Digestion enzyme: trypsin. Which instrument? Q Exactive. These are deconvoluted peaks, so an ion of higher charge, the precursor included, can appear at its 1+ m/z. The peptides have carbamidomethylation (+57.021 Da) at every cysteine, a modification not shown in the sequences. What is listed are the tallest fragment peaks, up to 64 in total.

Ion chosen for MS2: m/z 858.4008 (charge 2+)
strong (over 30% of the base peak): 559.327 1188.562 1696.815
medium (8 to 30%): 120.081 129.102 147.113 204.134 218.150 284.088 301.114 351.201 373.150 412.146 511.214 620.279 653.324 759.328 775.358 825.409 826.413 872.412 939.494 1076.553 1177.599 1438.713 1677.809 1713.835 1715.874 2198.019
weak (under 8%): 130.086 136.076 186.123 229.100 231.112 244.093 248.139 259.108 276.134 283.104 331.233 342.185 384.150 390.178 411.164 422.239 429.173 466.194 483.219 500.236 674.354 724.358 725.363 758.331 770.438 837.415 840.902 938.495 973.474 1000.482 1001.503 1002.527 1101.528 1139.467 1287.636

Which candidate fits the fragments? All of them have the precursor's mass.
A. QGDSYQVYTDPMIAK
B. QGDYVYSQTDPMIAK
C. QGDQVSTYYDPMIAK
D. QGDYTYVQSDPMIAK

Candidate C, QGDQVSTYYDPMIAK. Matched b and y ions by option: 6 for A, 6 for B, 12 for C and 6 for D.

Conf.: very strong, 99%
Peak assignments: 559.327 y5 | 1188.562 y10 | 129.102 y1-H2O | 412.146 b4-NH3 | 301.114 b3 | 147.113 y1 | 511.214 b5-NH3 | 284.088 b3-NH3 | 218.150 y2 | 130.086 y1-NH3 | 1287.636 y11 | 1139.467 b10-H2O | 1101.528 y9 | 429.173 b4 | 331.233 y3 | 1000.482 y8 | 411.164 b4-H2O | 837.415 y7 | 136.076 Imm-Y | 342.185 internal PMI | 674.354 y6 | 283.104 b3-H2O